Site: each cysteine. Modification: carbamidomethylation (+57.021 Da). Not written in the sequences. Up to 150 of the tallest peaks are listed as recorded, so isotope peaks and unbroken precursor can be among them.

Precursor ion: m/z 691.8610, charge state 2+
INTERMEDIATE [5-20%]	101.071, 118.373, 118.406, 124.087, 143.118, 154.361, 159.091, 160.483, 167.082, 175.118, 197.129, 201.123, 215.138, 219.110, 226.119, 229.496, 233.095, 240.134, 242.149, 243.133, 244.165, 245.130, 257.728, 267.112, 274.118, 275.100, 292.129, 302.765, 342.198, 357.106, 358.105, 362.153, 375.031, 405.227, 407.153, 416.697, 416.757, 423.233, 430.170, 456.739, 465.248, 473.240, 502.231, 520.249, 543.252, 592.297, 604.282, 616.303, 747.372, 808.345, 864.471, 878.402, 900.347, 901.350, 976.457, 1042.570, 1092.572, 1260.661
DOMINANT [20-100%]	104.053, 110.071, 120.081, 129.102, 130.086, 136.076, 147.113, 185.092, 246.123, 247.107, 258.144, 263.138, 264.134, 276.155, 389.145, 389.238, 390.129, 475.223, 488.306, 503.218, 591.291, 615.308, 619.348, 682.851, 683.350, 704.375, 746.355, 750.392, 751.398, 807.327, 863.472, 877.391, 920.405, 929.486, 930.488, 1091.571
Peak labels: y1 +K at 147.113 | y2 +E at 276.155 | y3 +L at 389.238 | y4 +V at 488.306 | y5 +M at 619.348 | y6 +M at 750.392 | y7 +I at 863.472 | y9 +DL at 1091.571 | b2 +QY at 292.129 | b3 +D at 407.153 | b4 +L at 520.249 | y1-H2O at 129.102 | y1-NH3 at 130.086 | y2-H2O at 258.144 | y7-H2O^2 at 423.233 | b2-H2O at 274.118 | b2-NH3 at 275.100 | b3-H2O at 389.145 | b3-NH3 at 390.129 | b4-H2O at 502.231 | b4-NH3 at 503.218 | b5-H2O at 615.308 | b5-NH3 at 616.303 | b6-H2O at 746.355 | b7-H2O at 877.391 | b8-H2O at 976.457 | a1 at 101.071 | a2 at 264.134 | precursor-H2O^2 at 682.851 | internal LE-CO at 215.138 | internal LE at 243.133 | internal IM at 245.130 | internal MMV at 362.153 | internal DLIM at 473.240 | M immonium at 104.053 | Y immonium at 136.076 | precursor-H2O^2 isotope at 683.350 | y6 isotope at 751.398 | y7 isotope at 864.471 | b7-H2O isotope at 878.402 | y9 isotope at 1092.572
Shortlist:
1. QYDLIMMVLEK (0.90)
Elemental formula: C62H103N13O18S2
Mass error: +6.4 ppm
Protein: ORF (ORF, Q8I7Q1)
Residues whose order the peaks leave open: Q1-Y2

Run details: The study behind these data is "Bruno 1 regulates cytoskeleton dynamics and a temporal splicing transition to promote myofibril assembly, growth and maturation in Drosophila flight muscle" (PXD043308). Organism(s): Drosophila melanogaster. Recorded for this sample: material: flight muscle. Digest: trypsin. Data were collected with HCD fragmentation on Q Exactive HF.